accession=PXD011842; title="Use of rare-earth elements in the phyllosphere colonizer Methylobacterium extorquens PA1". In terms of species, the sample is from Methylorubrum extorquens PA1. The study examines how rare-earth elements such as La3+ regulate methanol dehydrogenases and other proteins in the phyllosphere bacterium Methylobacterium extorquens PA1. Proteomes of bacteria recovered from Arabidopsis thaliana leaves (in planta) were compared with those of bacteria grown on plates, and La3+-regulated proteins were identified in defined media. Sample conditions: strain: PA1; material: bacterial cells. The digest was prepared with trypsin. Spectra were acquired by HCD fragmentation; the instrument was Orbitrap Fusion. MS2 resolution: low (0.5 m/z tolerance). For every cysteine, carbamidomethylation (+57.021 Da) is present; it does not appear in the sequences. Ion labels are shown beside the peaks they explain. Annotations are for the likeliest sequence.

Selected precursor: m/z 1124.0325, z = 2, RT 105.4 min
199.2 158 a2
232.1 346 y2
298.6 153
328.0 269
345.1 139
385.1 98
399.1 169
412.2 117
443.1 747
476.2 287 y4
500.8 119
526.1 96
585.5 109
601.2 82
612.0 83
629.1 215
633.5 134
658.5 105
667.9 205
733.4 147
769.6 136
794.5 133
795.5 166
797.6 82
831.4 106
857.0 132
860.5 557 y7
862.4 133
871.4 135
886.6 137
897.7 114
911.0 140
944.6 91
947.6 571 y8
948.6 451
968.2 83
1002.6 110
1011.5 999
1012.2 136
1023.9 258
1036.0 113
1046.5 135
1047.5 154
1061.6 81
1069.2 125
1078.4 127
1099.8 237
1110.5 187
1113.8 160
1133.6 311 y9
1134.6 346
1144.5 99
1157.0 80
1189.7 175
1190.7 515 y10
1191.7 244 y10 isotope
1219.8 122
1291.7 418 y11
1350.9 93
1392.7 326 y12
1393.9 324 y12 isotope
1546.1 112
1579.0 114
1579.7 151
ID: IIPDDDWTTGWSPTWMLGR - 99%
PTMs: none
Explained intensity: 31%
Bond coverage: 8 of 18
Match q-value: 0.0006
Protein match: D-glycerate dehydrogenase (BK022_06510, A0A1S1P7U0)
Location: 131-149
Neutral mass: 2246.050 Da
Residues whose order the peaks leave open: I1-W7, P13-W15, M16-L17, G18-R19